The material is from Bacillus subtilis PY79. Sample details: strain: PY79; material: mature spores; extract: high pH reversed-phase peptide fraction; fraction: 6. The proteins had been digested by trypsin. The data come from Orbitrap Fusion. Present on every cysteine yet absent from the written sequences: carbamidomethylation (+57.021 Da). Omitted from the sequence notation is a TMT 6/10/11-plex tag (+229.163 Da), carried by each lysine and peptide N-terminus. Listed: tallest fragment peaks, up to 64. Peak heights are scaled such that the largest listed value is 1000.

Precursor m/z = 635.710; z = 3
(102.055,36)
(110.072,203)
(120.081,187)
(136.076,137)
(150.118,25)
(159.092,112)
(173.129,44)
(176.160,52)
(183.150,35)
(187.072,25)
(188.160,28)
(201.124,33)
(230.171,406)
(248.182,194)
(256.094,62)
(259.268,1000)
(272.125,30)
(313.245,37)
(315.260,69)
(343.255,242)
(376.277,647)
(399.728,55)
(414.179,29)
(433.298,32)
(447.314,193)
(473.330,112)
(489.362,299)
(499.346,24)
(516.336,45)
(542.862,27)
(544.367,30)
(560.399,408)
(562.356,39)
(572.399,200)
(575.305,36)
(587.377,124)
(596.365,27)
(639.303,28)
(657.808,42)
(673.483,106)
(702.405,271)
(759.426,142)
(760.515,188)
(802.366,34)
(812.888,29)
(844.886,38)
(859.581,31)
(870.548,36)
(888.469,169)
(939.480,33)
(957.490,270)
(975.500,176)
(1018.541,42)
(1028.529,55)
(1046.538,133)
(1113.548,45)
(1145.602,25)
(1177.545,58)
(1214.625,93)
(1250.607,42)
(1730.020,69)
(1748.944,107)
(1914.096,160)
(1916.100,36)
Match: IPFDGESAVSIALK, probability 99%
Modified residues: only the fixed ones
Chemical formula: C82[13C]8H147N17[15N]2O25
Theoretical neutral mass: 1904.1025 Da
Explained intensity: 55%
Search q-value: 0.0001
Source protein: Serine/threonine-protein kinase PrkC (prkC, O34507)
Residues: 208-221
Measured neutral mass: 1904.108 Da
Residues the ladder does not order: P2-F3
Interpreted peaks:
(102.055,36) = imm(E)
(110.072,203) = none
(120.081,187) = imm(F)
(136.076,137) = none
(150.118,25) = none
(159.092,112) = none
(173.129,44) = SI-CO internal
(176.160,52) = none
(183.150,35) = none
(187.072,25) = GE internal
(188.160,28) = none
(201.124,33) = SI internal
(230.171,406) = whole tag
(248.182,194) = none
(256.094,62) = none
(259.268,1000) = none
(272.125,30) = none
(313.245,37) = none
(315.260,69) = a1
(343.255,242) = b1
(376.277,647) = y1
(399.728,55) = none
(414.179,29) = none
(433.298,32) = none
(447.314,193) = none
(473.330,112) = none
(489.362,299) = y2
(499.346,24) = none
(516.336,45) = none
(542.862,27) = none
(544.367,30) = none
(560.399,408) = y3
(562.356,39) = none
(572.399,200) = none
(575.305,36) = none
(587.377,124) = b3
(596.365,27) = none
(639.303,28) = none
(657.808,42) = none
(673.483,106) = y4
(702.405,271) = b4
(759.426,142) = b5
(760.515,188) = y5
(802.366,34) = none
(812.888,29) = none
(844.886,38) = none
(859.581,31) = y6
(870.548,36) = none
(888.469,169) = b6
(939.480,33) = none
(957.490,270) = b7-H2O
(975.500,176) = b7
(1018.541,42) = a8
(1028.529,55) = b8-H2O
(1046.538,133) = b8
(1113.548,45) = none
(1145.602,25) = b9
(1177.545,58) = none
(1214.625,93) = b10-H2O
(1250.607,42) = none
(1730.020,69) = none
(1748.944,107) = none
(1914.096,160) = none
(1916.100,36) = none